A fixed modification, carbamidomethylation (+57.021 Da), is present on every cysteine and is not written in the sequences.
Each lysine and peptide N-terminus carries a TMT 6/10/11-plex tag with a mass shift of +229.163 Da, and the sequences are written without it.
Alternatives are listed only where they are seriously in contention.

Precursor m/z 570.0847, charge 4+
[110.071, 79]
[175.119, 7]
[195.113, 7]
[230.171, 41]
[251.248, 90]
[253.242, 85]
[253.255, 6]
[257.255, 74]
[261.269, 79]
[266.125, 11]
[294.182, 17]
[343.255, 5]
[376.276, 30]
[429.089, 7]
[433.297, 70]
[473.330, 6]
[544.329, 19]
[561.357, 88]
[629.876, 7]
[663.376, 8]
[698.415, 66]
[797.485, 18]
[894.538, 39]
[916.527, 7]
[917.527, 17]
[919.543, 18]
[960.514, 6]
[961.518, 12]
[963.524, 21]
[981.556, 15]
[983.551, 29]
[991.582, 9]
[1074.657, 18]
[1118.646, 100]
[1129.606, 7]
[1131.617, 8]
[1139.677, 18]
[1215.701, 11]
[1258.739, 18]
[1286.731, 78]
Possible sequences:
* LKSDTDPAPPVHQGK, probability 0.99
Modified residues: only the fixed ones | Monoisotopic mass: 2276.3097 Da | Error: -0.0 ppm | Cleavages seen: 10 of 14 | Protein's organism: Mytilus galloprovincialis | Order taken from the database: K2-D6
Fragment ions: 376.276 [y1+], 433.297 [y2+], 561.357 [y3+], 698.415 [y4+], 797.485 [y5+], 894.538 [y6+], 991.582 [y7+], 343.255 [b1+], 1118.646 [b6+], 1215.701 [b7+], 1286.731 [b8+], 544.329 [y3-NH3+], 1258.739 [a8+], 195.113 [internal PP], 266.125 [internal HQ], 294.182 [internal PPV], 110.071 [imm. H], 230.171 [intact tag]

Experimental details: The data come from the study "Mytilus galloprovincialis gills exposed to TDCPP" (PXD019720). Species: Mytilus galloprovincialis. For digestion, trypsin was used. Spectra from LTQ Orbitrap Elite.